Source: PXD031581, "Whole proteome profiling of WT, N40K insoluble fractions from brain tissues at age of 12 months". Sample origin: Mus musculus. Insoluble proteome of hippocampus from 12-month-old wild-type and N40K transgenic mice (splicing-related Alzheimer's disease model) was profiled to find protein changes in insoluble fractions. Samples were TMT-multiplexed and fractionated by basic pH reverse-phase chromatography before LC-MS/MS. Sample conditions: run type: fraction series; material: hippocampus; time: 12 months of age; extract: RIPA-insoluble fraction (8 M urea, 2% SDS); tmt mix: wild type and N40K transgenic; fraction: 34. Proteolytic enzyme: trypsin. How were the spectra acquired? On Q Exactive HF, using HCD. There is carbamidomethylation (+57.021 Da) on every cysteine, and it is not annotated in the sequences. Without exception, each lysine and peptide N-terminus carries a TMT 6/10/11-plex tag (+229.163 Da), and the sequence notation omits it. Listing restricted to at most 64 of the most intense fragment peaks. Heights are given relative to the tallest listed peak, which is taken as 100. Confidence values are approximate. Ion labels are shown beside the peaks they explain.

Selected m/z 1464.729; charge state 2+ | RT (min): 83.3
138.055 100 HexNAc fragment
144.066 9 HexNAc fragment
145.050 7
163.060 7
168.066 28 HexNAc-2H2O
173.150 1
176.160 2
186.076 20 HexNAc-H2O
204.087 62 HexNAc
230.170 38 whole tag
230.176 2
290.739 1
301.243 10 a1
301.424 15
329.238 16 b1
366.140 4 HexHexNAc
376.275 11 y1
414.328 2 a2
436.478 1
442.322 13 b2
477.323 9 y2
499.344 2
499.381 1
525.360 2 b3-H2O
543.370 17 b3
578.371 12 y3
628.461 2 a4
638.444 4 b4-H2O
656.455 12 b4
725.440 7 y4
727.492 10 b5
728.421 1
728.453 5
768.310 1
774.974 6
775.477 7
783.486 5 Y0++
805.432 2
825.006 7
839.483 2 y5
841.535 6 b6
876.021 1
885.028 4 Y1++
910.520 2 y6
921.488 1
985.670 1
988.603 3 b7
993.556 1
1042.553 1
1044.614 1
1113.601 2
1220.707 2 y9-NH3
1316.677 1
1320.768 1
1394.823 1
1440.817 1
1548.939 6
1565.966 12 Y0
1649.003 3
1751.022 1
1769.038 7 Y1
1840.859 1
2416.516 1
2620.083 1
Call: VLTLANFTTK with an N-glycan of about 1362 Da, composition not settled
Est. probability: 90%
Precursor neutral mass: 2927.443 Da